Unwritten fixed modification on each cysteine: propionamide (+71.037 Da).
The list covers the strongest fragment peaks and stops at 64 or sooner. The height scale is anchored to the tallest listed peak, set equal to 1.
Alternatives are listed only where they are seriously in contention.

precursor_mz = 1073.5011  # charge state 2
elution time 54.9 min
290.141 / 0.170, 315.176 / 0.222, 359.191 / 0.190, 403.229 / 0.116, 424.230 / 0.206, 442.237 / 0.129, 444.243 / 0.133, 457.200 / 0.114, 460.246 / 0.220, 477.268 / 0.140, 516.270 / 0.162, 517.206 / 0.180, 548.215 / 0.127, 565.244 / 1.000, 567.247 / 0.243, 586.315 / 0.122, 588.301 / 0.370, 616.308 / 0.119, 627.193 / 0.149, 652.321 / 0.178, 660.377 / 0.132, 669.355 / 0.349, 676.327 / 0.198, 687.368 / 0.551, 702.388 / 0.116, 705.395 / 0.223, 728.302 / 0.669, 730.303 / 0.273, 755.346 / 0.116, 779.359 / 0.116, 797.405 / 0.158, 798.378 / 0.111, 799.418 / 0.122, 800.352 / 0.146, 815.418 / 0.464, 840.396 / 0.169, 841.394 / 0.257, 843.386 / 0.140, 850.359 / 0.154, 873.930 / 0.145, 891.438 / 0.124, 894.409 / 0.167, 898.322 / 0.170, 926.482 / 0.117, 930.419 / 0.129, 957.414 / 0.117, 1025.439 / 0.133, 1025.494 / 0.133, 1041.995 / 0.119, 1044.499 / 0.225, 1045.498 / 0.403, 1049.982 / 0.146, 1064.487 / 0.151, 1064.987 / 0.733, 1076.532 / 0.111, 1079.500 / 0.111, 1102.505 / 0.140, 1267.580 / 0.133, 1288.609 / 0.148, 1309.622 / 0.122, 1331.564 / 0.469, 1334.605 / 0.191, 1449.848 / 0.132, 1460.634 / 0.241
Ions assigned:
| m/z | ion |
|---|---|
| 359.19 | b4 |
| 442.24 | b5-H2O |
| 460.25 | b5 |
| 548.22 | y4-NH3 |
| 565.24 | y4 |
| 588.30 | b6 |
| 669.36 | b7-H2O |
| 687.37 | b7 |
| 728.30 | y5 |
| 730.30 | y12^2 |
| 797.41 | b8-H2O |
| 815.42 | b8 |
| 841.39 | y6 |
| 891.44 | y7-CH4SO |
| 894.41 | y15^2 |
| 1044.50 | b11 |
| 1064.49 | precursor-H2O^2 |
| 1064.99 | precursor-NH3^2 |
| 1102.51 | y8 |
| 1267.58 | y11-CH4SO |
| 1331.56 | y11 |
ID: ISASTQVQGGDFNLYENM[Oxidation]R [99%]
Modified residues: oxidation on M18
Calculated mass: 2144.9797 Da
Precursor mass error: +3.7 ppm
Share of listed intensity explained: 51%
Protein match: Dihydropyrimidinase-related protein 5 (DPYSL5, Q9BPU6)
Termini: one end was not made by the enzyme
Order taken from the database: I1-S4, G9-D11, F12-N13, E16-R19

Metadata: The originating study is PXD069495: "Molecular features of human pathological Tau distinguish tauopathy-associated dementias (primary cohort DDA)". The analysed material came from Homo sapiens. Enzyme: trypsin. The instrument was timsTOF Pro.